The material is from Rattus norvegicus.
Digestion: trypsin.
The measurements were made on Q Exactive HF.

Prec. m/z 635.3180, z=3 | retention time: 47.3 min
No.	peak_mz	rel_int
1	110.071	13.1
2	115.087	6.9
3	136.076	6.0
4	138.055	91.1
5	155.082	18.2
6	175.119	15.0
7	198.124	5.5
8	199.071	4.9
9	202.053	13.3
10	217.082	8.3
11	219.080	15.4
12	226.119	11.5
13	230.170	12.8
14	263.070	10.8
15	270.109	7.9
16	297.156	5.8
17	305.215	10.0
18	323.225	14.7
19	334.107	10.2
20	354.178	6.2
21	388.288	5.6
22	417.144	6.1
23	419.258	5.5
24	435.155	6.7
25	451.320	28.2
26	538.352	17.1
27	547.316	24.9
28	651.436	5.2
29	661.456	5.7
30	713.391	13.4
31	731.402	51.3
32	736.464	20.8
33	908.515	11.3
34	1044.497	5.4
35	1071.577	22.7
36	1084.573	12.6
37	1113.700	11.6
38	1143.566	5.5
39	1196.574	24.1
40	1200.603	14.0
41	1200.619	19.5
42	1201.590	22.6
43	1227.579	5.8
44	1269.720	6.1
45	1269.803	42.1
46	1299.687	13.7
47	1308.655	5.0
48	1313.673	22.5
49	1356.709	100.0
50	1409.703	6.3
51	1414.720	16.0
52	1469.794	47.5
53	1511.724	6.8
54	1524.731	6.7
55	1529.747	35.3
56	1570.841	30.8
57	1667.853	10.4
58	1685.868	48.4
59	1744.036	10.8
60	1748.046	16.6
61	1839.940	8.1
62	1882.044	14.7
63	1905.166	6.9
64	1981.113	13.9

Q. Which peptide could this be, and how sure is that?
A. AM[+15.9949]DTLGVEYGDK[+304.2071]ER - 0.99

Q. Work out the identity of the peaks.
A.
| m/z | ion |
|---|---|
| 136.076 | Y immonium |
| 155.082 | b2-CH4SO |
| 175.119 | y1 |
| 219.080 | b2 |
| 270.109 | b3-CH4SO |
| 305.215 | intact tag |
| 334.107 | b3 |
| 417.144 | b4-H2O |
| 435.155 | b4 |
| 736.464 | y3 |
| 908.515 | y5 |
| 1071.577 | y6 |
| 1200.619 | y7 |
| 1299.687 | y8 |
| 1356.709 | y9 |
| 1469.794 | y10 |
| 1570.841 | y11 |
| 1667.853 | y12-H2O |
| 1685.868 | y12 |

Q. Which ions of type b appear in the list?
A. b2, b3 and b4.

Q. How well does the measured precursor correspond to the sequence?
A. The expected m/z is 635.3179, making the error +0.2 ppm.

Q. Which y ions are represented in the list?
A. y1, y3, y5, y6, y7, y8, y9, y10, y11 and y12.

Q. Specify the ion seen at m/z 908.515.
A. m/z 908.515 is assigned as y5, that is, the last 5 residues (GDKER), charge 1+.